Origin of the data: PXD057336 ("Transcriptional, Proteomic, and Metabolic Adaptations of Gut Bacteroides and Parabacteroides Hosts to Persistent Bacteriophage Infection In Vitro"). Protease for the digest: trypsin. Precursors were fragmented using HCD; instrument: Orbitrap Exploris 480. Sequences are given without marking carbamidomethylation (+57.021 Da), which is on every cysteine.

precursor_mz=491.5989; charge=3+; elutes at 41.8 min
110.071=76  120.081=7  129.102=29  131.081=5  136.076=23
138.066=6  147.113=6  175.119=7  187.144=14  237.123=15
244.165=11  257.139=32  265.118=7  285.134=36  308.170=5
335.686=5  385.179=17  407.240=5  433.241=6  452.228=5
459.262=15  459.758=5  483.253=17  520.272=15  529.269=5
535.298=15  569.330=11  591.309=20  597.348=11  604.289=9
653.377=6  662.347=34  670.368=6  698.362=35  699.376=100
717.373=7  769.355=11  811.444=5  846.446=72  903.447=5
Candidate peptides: {"VAHVQYIAASTQGK": "99%"}
Molecular formula: C65H105N19O20; Monoisotopic mass: 1471.7783 Da; Precursor mass error: -2.3 ppm; Share of listed intensity explained: 39%; Observed mass: 1471.775 Da; Order taken from the database: V1-H3, T11-G13
Fragment matches:
- y1, 147.113
- y4, 433.241
- y5, 520.272
- y6, 591.309
- y7, 662.347
- b3, 308.170
- b4, 407.240
- b5, 535.298
- b6, 698.362
- b7, 811.444
- y1-H2O, 129.102
- a6, 670.368
- imm. H, 110.071
- imm. Y, 136.076